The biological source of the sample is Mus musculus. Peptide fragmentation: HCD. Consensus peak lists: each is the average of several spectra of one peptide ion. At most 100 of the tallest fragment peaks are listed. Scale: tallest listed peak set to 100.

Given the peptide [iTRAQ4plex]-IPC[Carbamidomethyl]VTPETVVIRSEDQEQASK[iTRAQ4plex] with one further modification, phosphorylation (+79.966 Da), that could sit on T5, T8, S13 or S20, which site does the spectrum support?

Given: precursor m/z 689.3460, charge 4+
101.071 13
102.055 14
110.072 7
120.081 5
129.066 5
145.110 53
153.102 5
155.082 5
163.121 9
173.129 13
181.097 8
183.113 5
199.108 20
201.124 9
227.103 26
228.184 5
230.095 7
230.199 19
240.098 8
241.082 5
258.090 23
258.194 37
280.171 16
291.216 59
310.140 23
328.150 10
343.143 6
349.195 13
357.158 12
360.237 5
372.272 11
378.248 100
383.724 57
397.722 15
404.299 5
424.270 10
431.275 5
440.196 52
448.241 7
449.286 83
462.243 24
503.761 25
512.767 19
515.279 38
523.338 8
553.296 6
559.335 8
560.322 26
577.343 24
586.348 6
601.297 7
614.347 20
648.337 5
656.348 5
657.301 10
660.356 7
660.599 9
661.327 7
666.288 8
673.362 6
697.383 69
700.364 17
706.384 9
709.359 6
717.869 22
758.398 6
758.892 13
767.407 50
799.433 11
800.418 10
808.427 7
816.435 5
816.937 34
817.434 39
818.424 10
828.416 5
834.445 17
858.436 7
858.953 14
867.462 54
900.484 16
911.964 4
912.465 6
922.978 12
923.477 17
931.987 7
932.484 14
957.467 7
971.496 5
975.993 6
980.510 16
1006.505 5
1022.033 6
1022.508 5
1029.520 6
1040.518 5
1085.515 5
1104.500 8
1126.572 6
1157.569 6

The peptide is [iTRAQ4plex]-IPC[Carbamidomethyl]VT[Phospho]PETVVIRSEDQEQASK[iTRAQ4plex], with the modification on T5. Ion(s) y14++ at 867.462, y15++ at 931.987 and y16++ at 980.510: match for T5, no match for T8. The site that agrees with y12++ at 767.407, y13++ at 816.937 and y14++ at 867.462 is T5 and not S13. Compatible with y2 at 378.248, y3 at 449.286 and y14++ at 867.462: T5. Not compatible: S20.

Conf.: 0.99
Annotated peaks:
immonium Q	101.071
immonium E	102.055
intact tag	145.110
internal TV-CO	173.129
internal TV-H2O	183.113
internal PE-CO	199.108
internal TV	201.124
internal PE	227.103
internal PC[Carbamidomethyl]-CO	230.095
a1	230.199
internal PC[Carbamidomethyl]	258.090
b1	258.194
y4-H2O++	280.171
y1	291.216
internal PET-H2O	310.140
internal PET	328.150
internal PC[Carbamidomethyl]V	357.158
y2-H2O	360.237
y2	378.248
y3-H2O	431.275
y3	449.286
b3	515.279
y4-H2O	559.335
y4-NH3	560.322
y4	577.343
a4	586.348
b4	614.347
y10++	661.327
b5-H3PO4	697.383
y5	706.384
y11-NH3++	709.359
y11++	717.869
y12-H2O++	758.398
y12-NH3++	758.892
y12++	767.407
y13-NH3++	808.427
y6-H2O	816.435
y13++	816.937
y13++ isotope	817.434
y6	834.445
y14-NH3++	858.953
y14++	867.462
y15-H2O++	922.978
b7-H3PO4	923.477
y15++	931.987
y15++ isotope	932.484
y16-H2O++	971.496
y16++	980.510
y17-H3PO4++	1022.033
b8-H2O	1104.500